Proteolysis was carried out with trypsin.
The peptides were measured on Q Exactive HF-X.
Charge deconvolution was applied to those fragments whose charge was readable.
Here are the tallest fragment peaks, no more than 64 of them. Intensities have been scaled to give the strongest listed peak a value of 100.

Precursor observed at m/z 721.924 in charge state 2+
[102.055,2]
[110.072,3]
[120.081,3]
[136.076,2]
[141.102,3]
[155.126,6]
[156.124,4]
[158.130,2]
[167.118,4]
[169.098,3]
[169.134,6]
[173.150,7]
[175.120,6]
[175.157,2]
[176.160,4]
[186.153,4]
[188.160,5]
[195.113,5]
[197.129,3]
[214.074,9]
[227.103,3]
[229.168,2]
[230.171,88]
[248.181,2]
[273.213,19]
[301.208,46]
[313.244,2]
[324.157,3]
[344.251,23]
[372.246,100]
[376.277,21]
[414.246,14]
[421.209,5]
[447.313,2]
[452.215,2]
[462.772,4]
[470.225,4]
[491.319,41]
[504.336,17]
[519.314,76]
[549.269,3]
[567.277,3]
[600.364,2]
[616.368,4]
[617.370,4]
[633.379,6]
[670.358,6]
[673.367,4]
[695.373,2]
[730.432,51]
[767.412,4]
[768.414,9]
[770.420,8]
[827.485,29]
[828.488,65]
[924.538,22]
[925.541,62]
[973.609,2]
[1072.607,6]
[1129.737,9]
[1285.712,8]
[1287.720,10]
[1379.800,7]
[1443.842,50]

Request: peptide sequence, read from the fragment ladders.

Precursor: m/z 721.924; charge: 2+; neutral mass: 1441.833 Da.

Stepping through the y ions from the C-terminus, beginning from water plus a proton (19.018):
y1 376.277: +357.259 = K(+229.16)
y2 504.336: +128.059 = Q
y3 633.379: +129.043 = E
y4 730.432: +97.053 = P
y5 827.485: +97.053 = P
y6 924.538: +97.053 = P
Last y ion to MH+: 518.30 = a gap, not read here

b series, reading in from the N-terminus, initial value a proton (1.007):
b1 301.208: +300.201 = A with the terminal +229.16
b2 372.246: +71.038 = A
b3 519.314: +147.068 = F
b4 616.368: +97.054 = P

The spectrum is assigned to [+229.1629]-AAFPPPEQK[+229.1629], calculated mass 1441.833 Da.

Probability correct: 0.99
Peak identities: 102.055 -> immonium E, 120.081 -> immonium F, 167.118 -> PP-CO internal, 195.113 -> PP internal, 227.103 -> PE internal, 230.171 -> intact tag, 273.213 -> a1, 301.208 -> b1, 324.157 -> PPE internal, 344.251 -> a2, 372.246 -> b2, 376.277 -> y1, 414.246 -> y5++, 421.209 -> PPPE internal, 452.215 -> PPEQ internal, 462.772 -> y6++, 491.319 -> a3, 504.336 -> y2, 519.314 -> b3, 549.269 -> PPPEQ internal, 616.368 -> b4, 633.379 -> y3, 730.432 -> y4, 827.485 -> y5, 924.538 -> y6